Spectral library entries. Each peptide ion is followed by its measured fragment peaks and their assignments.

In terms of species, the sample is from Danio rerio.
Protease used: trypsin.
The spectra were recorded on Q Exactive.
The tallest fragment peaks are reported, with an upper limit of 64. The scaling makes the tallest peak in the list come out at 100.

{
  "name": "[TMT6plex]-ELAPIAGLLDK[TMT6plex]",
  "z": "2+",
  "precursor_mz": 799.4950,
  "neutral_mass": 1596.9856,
  "x": [175.157,183.149,230.171,359.213,376.276,444.303,472.298,491.303,543.336,559.306,1055.669,1271.267],
  "y": [18,18,100,75,88,33,76,28,66,21,22,24],
  "assignment": ["","","intact tag","b1","y1","a2","b2","y2","b3","","y8",""]
}
Certainty: 99%

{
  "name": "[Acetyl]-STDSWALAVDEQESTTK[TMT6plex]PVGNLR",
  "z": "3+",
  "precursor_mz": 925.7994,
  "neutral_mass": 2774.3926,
  "x": [153.066,159.092,175.119,185.129,195.077,213.087,217.083,230.170,268.091,286.103,310.104,328.114,346.125,376.277,379.125,397.136,415.146,433.156,459.269,601.224,609.768,655.390,672.266,690.274,730.950,779.940,780.447,844.463,901.978,951.510,1076.230,1079.592,1193.052,1301.774],
  "y": [11,52,20,12,13,34,21,80,10,35,18,15,53,11,42,14,43,72,38,61,12,100,19,13,12,12,15,20,37,12,13,15,13,14],
  "assignment": ["","W immonium","y1","internal AL","","b2-H2O","internal TD","intact tag","","","","b3-H2O","b3","","","","b4-H2O","b4","y4","b5-H2O","","y6","b6-H2O","b6","","y12^2","y12^2 iso1","y13^2","y14^2","y15^2","","","","y10"]
}
Certainty: 99%